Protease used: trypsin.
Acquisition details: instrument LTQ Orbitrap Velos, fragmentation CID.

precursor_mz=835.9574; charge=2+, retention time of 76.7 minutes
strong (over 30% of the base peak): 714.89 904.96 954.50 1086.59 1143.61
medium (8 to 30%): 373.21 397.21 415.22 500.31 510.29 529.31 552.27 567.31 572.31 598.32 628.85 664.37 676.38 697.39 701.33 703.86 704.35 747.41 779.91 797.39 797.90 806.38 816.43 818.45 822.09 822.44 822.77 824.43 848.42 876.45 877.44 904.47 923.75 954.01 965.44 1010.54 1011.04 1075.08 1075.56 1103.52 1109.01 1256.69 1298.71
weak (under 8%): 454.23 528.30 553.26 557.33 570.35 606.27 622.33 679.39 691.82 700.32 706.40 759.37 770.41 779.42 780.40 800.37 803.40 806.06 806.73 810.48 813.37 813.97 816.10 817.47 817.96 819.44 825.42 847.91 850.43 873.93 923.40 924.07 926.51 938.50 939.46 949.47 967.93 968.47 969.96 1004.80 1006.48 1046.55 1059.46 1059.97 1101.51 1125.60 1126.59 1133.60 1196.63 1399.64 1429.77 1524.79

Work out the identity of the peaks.
y3 +PEK 373.21 | y4 +R 529.31 | y5 +F 676.38 | y6 +A 747.41 | y7 +E 876.45 | y9 +PL 1086.59 | y10 +G 1143.61 | y10++ 572.31 | y11 +L 1256.69 | y11++ 628.85 | y12++ +A 664.37 | y13++ +T 714.89 | y14++ +E 779.42 | b4 415.22 | b5 +L 528.30 | b12 1298.71 | b14 +PE 1524.79 | y10-H2O 1125.60 | y10-NH3 1126.59 | y14-H2O++ 770.41 | b4-H2O 397.21 | b5-H2O 510.29 | b6-H2O 567.31 | a5 500.31

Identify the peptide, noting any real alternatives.
IETALGPLEAFRPEK
Assignment confidence: 99%
Next best: none

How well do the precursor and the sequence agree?
The theoretical value, m/z 835.9592, yields a relative error of -2.2 ppm.

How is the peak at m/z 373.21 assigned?
The signal at m/z 373.21 is annotated y3: the last 3 residues (PEK), charge 1+.

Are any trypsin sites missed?
It has none.